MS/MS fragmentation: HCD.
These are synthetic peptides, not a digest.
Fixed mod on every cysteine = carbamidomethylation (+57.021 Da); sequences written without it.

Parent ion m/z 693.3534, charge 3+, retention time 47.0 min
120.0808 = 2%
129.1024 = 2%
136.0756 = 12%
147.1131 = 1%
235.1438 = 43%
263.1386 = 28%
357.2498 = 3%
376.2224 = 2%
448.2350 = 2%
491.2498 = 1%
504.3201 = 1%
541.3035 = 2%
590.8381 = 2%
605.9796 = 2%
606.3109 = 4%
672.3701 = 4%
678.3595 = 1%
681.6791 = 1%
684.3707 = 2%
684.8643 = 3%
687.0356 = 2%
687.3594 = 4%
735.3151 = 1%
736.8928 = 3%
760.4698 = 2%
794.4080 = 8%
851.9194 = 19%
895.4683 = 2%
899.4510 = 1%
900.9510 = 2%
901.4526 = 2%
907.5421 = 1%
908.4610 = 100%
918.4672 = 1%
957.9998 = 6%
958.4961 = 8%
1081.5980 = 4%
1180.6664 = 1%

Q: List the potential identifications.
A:
1) YVLDDEYVSSFGAKFPIK 99%

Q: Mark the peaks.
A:
imm F 120.08
y1-H2O 129.10
imm Y 136.08
y1 147.11
a2 235.14
b2 263.14
y3 357.25
b3 376.22
b4 491.25
y4 504.32
y10^2 541.30
y11^2 590.84
y16^3 605.98
y16^3 M+1 606.31
y12^2 672.37
p-H2O^3 687.36
b6 735.32
y13^2 736.89
y7 760.47
y14^2 794.41
y15^2 851.92
y16-H2O^2 899.45
y8 907.54
y16^2 908.46
y17^2 958.00
y17^2 M+1 958.50
y10 1081.60
y11 1180.67